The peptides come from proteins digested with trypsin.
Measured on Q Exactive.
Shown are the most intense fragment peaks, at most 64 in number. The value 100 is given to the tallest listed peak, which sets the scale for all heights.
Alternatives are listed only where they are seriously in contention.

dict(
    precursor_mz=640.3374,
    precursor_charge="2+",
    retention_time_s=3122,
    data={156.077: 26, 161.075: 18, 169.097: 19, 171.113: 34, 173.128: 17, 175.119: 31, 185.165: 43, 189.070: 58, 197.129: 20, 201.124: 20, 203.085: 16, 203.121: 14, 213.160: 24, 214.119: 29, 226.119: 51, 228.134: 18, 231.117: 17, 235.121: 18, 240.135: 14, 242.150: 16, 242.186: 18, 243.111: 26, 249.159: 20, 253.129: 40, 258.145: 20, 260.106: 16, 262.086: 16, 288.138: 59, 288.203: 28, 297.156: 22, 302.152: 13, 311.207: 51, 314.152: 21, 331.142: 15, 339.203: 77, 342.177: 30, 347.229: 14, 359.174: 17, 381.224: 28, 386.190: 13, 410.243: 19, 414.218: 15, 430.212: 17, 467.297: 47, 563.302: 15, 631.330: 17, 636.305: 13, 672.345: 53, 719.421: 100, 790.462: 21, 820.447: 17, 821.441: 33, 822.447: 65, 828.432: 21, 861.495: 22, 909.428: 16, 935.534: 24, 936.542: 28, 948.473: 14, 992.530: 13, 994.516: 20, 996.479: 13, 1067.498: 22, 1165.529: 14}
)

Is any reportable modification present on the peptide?
The answer is no.

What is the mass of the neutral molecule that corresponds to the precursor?
1278.660 Da, obtained as 2 × (m/z − 1.00728).

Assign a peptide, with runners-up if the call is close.
GMVMAAPGAIKPH (secure)

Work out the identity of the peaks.
y1+ = 156.077, y2+ = 253.129, y3+ = 381.224, y7+ = 719.421, y8+ = 790.462, y9+ = 861.495, y10+ = 992.530, b2+ = 189.070, b3+ = 288.138, y2-H2O+ = 235.121, a2+ = 161.075, precursor-H2O++ = 631.330, APG internal = 226.119, AAP internal = 240.135, GAI internal = 242.150, AAPG internal = 297.156, VMA internal = 302.152, PGAI internal = 339.203, PGAIK internal = 467.297

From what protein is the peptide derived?
Elongation factor Tu, apicoplast (tufA, D2WLI9), residues 209 to 221.

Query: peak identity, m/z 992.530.
At m/z 992.530 the ion is y10+, which denotes the last 10 residues (MAAPGAIKPH), charge 1+.